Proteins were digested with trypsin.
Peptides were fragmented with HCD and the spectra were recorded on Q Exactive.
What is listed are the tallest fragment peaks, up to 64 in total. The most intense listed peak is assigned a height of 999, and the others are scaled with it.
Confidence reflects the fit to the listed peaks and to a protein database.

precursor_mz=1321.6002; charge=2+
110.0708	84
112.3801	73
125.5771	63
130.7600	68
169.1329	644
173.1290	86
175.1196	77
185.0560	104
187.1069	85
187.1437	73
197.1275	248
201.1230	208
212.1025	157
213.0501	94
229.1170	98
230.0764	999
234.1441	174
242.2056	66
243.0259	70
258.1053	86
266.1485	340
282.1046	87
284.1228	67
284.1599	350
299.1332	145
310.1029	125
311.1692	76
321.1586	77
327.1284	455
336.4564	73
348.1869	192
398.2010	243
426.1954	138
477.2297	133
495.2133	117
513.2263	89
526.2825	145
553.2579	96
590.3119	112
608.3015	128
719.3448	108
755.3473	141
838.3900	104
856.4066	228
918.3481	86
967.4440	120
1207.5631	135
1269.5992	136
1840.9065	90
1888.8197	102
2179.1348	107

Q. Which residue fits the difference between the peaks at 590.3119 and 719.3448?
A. A gap of 129.0329 fits glutamate (E), residue mass 129.0426.

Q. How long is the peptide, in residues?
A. Length: 22 residues.

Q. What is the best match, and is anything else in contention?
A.
1. DNPVSLETC[+57.0215]IEDVWQHELENSK [almost certain, 99%]

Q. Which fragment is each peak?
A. imm. H (110.0708), internal PV-CO (169.1329), internal SL-CO (173.1290), internal VS (187.1069), internal PV (197.1275), internal SL (201.1230), internal NP (212.1025), b2-NH3 (213.0501), b2 (230.0764), y2 (234.1441), internal PVS-H2O (266.1485), internal PVS (284.1599), a3 (299.1332), b3-NH3 (310.1029), internal NPV (311.1692), b3 (327.1284), y3 (348.1869), a4 (398.2010), b4 (426.1954), y4 (477.2297), b5-H2O (495.2133), b5 (513.2263), internal PVSLE (526.2825), y5 (590.3119), b6-H2O (608.3015), y6 (719.3448), b7 (755.3473), b8-H2O (838.3900), b8 (856.4066), y8-NH3 (967.4440), y10 (1269.5992)

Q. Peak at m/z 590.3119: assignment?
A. The peak at m/z 590.3119 belongs to y5, i.e. the last 5 residues (LENSK), charge 1+.

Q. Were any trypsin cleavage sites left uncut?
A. Count: 0.